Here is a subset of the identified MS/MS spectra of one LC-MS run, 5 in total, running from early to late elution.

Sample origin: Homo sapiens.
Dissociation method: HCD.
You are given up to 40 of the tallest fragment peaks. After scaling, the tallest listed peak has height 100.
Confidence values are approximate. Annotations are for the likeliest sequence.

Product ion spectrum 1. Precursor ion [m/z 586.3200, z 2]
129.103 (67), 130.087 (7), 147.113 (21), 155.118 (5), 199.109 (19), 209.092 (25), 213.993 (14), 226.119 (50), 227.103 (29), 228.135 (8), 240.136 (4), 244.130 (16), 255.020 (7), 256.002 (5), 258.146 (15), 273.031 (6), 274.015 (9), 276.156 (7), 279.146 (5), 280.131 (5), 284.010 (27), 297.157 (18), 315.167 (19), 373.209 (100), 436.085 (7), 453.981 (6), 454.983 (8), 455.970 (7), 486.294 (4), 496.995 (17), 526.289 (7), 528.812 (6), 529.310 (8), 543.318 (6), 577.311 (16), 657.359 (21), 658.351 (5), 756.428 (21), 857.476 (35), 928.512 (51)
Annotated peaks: 147.113 y1, 276.156 y2, 373.209 y3, 486.294 y4, 543.318 y5, 657.359 y6, 756.428 y7, 857.476 y8, 928.512 y9, 528.812 y10(2+), 244.130 b2, 315.167 b3, 258.146 b5(2+), 129.103 y1-H2O, 130.087 y1-NH3, 526.289 y5-NH3, 226.119 b2-H2O, 227.103 b2-NH3, 297.157 b3-H2O, 577.311 p-H2O(2+), 529.310 y10(2+) 13C
Rank 1: DKATVNGLPEK - 0.99
Organism: Homo sapiens

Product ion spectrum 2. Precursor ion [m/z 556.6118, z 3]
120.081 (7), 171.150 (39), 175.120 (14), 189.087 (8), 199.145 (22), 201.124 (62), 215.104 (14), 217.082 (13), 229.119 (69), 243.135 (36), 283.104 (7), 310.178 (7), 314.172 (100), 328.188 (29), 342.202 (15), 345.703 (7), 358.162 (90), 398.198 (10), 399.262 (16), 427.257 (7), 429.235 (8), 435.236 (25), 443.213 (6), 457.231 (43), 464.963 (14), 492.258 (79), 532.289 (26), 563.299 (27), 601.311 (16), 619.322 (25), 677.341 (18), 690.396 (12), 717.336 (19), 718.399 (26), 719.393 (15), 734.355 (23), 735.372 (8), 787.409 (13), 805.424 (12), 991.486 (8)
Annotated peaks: 175.120 y1, 435.236 y3, 492.258 y4, 563.299 y5, 677.341 y6, 734.355 y7, 532.289 b4, 619.322 b5, 718.399 b6, 805.424 b7, 991.486 b9, 717.336 y7-NH3, 601.311 b5-H2O, 787.409 b7-H2O, 690.396 a6, 120.081 immonium F
Rank 1: FRIDSVSEGNAGPYR - 0.99

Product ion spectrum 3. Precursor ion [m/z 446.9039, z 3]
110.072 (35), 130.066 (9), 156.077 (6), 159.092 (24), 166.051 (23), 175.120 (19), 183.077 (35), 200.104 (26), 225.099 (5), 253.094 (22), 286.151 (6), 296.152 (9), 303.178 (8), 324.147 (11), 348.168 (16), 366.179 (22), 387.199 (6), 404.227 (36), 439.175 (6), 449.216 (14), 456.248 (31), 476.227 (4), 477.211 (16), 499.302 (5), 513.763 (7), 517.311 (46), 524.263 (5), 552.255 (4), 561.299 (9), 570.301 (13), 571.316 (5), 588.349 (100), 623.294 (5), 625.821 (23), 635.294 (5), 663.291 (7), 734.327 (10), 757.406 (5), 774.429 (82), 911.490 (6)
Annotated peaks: 175.120 y1, 303.178 y2, 404.227 y3, 517.311 y4, 588.349 y5, 774.429 y6, 911.490 y7, 456.248 y7(2+), 513.763 y8(2+), 570.301 y9(2+), 200.104 b2, 286.151 y2-NH3, 387.199 y3-NH3, 499.302 y4-H2O, 757.406 y6-NH3, 561.299 y9-H2O(2+), 625.821 y10-NH3(2+), 183.077 b2-NH3, 734.327 b6-NH3, 225.099 internal DH-CO, 253.094 internal DH, 296.152 internal HW-CO, 324.147 internal HW, 366.179 internal LDH, 439.175 internal DHW, 552.255 internal LDHW, 110.072 immonium H, 159.092 immonium W
Rank 1: AQLDHWALTQR - 0.99
Organism: Homo sapiens

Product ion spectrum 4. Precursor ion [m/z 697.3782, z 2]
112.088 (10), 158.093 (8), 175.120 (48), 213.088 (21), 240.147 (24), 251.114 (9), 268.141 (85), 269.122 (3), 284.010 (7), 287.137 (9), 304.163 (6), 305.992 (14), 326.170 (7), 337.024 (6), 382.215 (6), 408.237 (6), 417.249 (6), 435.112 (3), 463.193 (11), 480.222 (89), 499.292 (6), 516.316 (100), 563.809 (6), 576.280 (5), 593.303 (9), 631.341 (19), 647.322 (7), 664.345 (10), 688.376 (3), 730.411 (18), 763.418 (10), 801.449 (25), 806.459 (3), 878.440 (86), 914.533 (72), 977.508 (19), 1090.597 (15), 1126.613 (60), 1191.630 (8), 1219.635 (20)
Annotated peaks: 175.120 y1, 304.163 y2, 417.249 y3, 516.316 y4, 631.341 y5, 730.411 y6, 801.449 y7, 914.533 y8, 1126.613 y10, 563.809 y10(2+), 268.141 b2, 480.222 b4, 593.303 b5, 664.345 b6, 763.418 b7, 878.440 b8, 977.508 b9, 1090.597 b10, 1219.635 b11, 158.093 y1-NH3, 287.137 y2-NH3, 499.292 y4-NH3, 251.114 b2-NH3, 463.193 b4-NH3, 576.280 b5-NH3, 647.322 b6-NH3, 240.147 a2, 688.376 p-H2O(2+), 213.088 internal PD, 326.170 internal PDL, 112.088 immonium R-NH3
Rank 1: [Gln->pyro-Glu]-QRPDLAVDVLER - 0.99
Organism: Homo sapiens

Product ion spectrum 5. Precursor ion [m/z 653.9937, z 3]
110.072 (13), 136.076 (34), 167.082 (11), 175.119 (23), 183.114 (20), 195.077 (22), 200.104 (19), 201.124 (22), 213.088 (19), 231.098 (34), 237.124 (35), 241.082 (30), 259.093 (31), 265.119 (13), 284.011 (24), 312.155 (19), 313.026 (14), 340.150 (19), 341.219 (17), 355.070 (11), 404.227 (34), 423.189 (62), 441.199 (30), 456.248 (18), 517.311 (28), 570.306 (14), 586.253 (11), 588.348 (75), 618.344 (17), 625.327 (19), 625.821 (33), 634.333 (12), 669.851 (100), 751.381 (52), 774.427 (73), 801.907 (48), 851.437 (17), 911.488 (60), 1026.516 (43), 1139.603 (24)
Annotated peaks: 175.119 y1, 404.227 y3, 517.311 y4, 588.348 y5, 774.427 y6, 911.488 y7, 456.248 y7(2+), 1026.516 y8, 1139.603 y9, 570.306 y9(2+), 634.333 y10(2+), 669.851 y11(2+), 751.381 y12(2+), 801.907 y13(2+), 851.437 y14(2+), 259.093 b2, 625.327 y10-H2O(2+), 625.821 y10-NH3(2+), 241.082 b2-H2O, 340.150 b3-H2O, 441.199 b4-H2O, 231.098 a2, 183.114 internal VT-H2O, 200.104 internal AQ, 201.124 internal VT, 237.124 internal TY-CO, 265.119 internal TY, 110.072 immonium H, 136.076 immonium Y
Rank 1: Q[Deamidated]EVTYAQLDHWALTQR - 0.99
Organism: Homo sapiens